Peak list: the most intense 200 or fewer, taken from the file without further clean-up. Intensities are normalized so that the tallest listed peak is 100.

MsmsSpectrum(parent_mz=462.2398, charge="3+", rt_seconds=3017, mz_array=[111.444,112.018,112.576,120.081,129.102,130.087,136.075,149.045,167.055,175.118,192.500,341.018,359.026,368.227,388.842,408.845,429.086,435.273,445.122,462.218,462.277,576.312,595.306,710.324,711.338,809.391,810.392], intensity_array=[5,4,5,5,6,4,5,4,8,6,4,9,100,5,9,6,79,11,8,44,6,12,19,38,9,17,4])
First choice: KYNGIVDC(cam)FIR, 99%
PTMs: carbamidomethylation on C8
Monoisotopic mass: 1383.6969 Da
Backbone bonds with an ion: 5 of 10
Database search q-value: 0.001
Residues whose order the peaks leave open: K1-I5, F9-I10
Peak identities:
m/z 120.081: F immonium
m/z 136.075: Y immonium
m/z 175.118: y1
m/z 435.273: y3
m/z 576.312: b5
m/z 595.306: y4
m/z 710.324: y5
m/z 809.391: y6
m/z 810.392: y6 13C

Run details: The specimen is from Paramecium tetraurelia. Proximity-labelled proteins separated in gel; plugs destained, reduced (DTT), alkylated (IAA), trypsin digested, ZipTip desalted; nano-LC C18 98-min gradient on Q Exactive Plus, positive mode, Top20 HCD DDA. The enzyme used for digestion was trypsin.